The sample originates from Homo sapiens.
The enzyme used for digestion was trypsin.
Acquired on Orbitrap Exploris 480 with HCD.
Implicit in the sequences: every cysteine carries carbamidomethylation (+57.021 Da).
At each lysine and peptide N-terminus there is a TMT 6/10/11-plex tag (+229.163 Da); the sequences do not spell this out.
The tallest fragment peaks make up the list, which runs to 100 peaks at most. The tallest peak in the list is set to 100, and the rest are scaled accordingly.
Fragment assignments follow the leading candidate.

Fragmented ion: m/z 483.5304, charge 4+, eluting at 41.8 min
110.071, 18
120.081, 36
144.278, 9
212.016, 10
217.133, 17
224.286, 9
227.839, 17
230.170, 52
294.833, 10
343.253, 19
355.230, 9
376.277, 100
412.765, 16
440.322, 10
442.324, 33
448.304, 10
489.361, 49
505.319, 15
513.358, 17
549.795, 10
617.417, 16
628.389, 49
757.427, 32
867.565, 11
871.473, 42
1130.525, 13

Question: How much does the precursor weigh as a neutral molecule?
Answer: The expression (m/z − 1.00728) × 4 evaluates to 1930.092 Da.

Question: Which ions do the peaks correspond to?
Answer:
mz,ion
120.081,immonium F
230.170,intact tag
343.253,b1
376.277,y1
442.324,b2
489.361,y2
513.358,b3
617.417,y4
628.389,b4
757.427,b5
871.473,b6

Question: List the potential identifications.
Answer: LVADENPFAQGALK - high

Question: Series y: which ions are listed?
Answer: y1, y2 and y4.

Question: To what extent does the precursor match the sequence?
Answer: Against the calculated m/z of 483.5305, the error is -0.2 ppm.